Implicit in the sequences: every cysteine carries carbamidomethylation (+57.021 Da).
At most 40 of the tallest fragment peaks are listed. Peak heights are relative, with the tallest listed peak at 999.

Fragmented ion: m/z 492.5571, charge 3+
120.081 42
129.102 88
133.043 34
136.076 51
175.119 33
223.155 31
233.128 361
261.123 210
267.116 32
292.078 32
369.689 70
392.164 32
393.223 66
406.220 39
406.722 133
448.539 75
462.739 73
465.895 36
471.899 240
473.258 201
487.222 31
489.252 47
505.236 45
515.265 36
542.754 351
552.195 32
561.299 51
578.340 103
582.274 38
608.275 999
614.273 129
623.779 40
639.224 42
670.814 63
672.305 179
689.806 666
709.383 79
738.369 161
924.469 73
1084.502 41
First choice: PYMCSVCGKAFR
Est. probability: 99%
Next best: none found
Mods: only the fixed ones
Chemical formula: C63H98N18O17S3
Theoretical neutral mass: 1474.6519 Da
Precursor error: -1.7 ppm
Explained intensity: 68%
Backbone bonds with an ion: 9 of 11
Ions assigned:
immonium F	120.081
immonium C(cam)	133.043
immonium Y	136.076
y1	175.119
a2	233.128
b2	261.123
int(MC)	292.078
y6(2+)	369.689
b3	392.164
y3	393.223
y8(2+)	462.739
y9(2+)	542.754
b4	552.195
y5	578.340
y10(2+)	608.275
b5	639.224
y11(2+)	689.806
y6	738.369
y8	924.469
y9	1084.502

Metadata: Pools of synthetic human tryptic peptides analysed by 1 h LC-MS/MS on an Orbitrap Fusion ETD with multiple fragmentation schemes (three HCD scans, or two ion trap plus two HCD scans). Sample conditions: run type: standard. Fragmentation used: HCD. The peptides are synthetic standards.